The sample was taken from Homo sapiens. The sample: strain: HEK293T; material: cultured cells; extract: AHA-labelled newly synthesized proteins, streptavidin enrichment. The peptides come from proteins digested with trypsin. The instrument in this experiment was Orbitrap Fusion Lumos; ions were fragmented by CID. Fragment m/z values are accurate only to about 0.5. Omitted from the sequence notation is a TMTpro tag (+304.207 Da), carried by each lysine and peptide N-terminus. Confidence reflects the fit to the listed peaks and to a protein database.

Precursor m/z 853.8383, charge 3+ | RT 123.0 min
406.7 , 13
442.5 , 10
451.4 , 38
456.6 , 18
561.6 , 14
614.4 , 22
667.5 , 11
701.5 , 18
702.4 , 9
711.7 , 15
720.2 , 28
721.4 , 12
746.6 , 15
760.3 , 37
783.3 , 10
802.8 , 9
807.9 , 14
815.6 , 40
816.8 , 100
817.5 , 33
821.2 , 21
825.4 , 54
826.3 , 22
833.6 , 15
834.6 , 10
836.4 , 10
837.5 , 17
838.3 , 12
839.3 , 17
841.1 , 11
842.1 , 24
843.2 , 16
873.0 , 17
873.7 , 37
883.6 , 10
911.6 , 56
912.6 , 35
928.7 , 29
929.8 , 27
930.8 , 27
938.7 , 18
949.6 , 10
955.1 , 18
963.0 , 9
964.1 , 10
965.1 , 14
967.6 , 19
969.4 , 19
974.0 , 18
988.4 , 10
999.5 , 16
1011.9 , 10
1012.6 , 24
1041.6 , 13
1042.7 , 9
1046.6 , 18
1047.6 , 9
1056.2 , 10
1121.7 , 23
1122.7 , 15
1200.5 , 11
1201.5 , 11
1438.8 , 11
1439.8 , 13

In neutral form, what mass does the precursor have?
2558.493 Da, found by subtracting 1.00728 from the m/z and multiplying the difference by 3.

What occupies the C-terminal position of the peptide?
Lysine, written K.

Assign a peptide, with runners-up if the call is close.
  LLSHGVPLPNWLINSYK (0.99)

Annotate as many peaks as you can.
406.7,b5^2
451.4,y1
456.6,b6^2
561.6,b8^2
614.4,y2
701.5,y3
702.4,y3 iso1
720.2,y9^2
760.3,b11^2
815.6,y4
816.8,b12^2
825.4,y11^2
873.0,b13^2
911.6,b6
912.6,b6 iso1
928.7,y5
974.0,b15^2
1041.6,y6
1042.7,y6 iso1
1438.8,y9

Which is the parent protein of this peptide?
Nuclear pore complex protein Nup160 (NUP160, Q12769), residues 1314 to 1330.

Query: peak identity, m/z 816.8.
m/z 816.8 is assigned as b12^2, that is, the first 12 residues (LLSHGVPLPNWL), charge 2+.